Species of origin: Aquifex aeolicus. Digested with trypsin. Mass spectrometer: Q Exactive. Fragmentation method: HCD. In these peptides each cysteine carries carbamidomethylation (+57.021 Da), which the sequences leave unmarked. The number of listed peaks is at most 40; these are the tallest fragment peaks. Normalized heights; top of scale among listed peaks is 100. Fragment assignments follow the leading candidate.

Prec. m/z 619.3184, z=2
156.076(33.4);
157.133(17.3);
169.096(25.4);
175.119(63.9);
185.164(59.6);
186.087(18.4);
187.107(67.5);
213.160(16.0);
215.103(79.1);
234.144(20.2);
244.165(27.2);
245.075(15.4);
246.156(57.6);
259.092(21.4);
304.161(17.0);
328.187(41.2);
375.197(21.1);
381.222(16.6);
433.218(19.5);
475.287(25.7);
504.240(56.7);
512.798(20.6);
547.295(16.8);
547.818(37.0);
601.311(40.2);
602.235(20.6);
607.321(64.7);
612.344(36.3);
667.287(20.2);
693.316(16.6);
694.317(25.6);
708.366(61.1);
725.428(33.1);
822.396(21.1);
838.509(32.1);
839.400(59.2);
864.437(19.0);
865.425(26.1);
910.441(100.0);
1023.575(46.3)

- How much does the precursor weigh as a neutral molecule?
  Using (m/z − 1.00728) × 2, the mass is 1236.622 Da.

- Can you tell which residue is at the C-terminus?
  K, that is, lysine.

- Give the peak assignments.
  y8 = 910.44 | b2 = 215.10 | a2 = 187.11 | y5 = 607.32 | y6 = 708.37 | y7 = 839.40 | b3 = 328.19 | y2 = 244.17 | y7-17 = 822.40 | y5^2 = 304.16 | y3 = 381.22

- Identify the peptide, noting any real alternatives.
  DVIAMTPEHPK
Certainty: 99%